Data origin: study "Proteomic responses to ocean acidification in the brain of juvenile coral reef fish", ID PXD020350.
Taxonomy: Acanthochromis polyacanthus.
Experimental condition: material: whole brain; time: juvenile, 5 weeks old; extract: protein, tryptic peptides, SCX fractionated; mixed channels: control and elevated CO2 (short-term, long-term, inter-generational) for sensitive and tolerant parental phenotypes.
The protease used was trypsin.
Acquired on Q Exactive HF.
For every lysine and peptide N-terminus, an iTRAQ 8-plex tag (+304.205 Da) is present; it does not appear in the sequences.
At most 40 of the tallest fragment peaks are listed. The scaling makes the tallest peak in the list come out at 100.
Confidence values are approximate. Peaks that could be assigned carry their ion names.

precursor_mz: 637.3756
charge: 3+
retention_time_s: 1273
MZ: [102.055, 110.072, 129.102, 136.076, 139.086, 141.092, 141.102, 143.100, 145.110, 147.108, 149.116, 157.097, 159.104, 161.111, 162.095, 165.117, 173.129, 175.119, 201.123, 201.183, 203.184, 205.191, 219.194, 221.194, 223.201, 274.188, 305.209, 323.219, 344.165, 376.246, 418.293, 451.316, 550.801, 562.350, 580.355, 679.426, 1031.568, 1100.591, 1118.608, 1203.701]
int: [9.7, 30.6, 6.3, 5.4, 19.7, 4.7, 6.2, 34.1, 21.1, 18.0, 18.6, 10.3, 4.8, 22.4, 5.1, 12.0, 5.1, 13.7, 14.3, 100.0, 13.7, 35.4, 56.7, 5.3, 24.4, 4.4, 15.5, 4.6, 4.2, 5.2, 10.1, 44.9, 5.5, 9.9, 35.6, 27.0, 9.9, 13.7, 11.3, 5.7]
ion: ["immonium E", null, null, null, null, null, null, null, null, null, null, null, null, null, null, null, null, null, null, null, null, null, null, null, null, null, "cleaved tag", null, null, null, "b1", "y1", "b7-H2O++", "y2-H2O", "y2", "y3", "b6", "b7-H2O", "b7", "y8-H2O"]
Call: IRDNVESIVEK, 99%
Molecular formula: C69[13C]14H144N22[15N]2O26 | Precursor error: -2.3 ppm | Cleavages seen: 6 of 10 | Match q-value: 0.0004 | Taxon: Acanthochromis polyacanthus | Neutral mass: 1909.105 Da | Order not fixed by the main ion series: R2-E6